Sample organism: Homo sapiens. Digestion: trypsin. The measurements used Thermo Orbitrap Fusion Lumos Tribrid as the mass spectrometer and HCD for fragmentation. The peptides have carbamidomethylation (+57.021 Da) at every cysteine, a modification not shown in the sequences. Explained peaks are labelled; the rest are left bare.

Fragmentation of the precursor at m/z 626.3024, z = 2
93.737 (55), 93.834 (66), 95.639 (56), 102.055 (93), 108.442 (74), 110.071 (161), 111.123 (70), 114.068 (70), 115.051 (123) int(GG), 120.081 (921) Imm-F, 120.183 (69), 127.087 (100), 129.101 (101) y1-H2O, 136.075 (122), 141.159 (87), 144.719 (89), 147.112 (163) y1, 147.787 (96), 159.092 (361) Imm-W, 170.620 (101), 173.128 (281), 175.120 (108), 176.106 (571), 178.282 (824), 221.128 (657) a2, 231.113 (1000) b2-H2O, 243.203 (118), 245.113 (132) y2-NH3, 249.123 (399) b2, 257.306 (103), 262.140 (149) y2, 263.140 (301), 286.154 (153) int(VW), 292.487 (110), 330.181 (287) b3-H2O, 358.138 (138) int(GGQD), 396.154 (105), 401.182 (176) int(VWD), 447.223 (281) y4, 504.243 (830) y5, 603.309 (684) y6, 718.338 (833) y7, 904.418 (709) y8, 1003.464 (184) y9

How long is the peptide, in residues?
The peptide is 11 residues long.

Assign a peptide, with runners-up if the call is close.
FTVWDVGGQDK
Reliability: near certain